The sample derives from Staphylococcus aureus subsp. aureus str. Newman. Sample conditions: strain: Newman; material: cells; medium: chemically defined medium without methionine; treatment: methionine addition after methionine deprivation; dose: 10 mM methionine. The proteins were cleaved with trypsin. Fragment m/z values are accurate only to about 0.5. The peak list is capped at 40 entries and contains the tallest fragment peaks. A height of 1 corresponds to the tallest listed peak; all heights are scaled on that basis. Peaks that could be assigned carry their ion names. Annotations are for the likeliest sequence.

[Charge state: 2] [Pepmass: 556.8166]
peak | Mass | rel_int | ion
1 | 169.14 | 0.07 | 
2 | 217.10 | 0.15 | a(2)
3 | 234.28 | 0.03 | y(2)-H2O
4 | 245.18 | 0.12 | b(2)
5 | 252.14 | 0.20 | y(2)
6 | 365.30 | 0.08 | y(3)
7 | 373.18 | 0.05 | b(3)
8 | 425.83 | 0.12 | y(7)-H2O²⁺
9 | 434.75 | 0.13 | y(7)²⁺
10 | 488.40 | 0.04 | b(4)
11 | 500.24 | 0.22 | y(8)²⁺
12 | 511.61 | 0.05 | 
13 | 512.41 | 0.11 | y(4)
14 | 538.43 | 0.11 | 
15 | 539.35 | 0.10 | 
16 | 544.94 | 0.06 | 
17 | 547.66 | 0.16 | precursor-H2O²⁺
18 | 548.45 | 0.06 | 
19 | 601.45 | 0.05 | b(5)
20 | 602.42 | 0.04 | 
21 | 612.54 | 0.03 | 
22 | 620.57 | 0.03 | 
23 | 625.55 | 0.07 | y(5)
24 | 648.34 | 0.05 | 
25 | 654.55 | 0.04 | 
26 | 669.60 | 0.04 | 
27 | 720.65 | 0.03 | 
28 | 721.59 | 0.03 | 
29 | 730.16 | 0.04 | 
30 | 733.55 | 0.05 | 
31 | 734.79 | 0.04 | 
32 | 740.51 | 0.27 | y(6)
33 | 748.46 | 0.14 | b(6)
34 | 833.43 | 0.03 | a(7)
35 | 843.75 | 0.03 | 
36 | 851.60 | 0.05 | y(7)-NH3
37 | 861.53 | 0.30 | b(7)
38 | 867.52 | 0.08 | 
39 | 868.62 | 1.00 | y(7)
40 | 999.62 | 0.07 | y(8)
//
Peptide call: IMQDIFIPK(+8.01), confident
Intensity explained: 78% | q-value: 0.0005 | Protein: Ribonuclease R (rnr, A0A0H3KBL1) | Position in protein: 163-171 | Organism: Staphylococcus aureus | Residues whose order the peaks leave open: P8-K9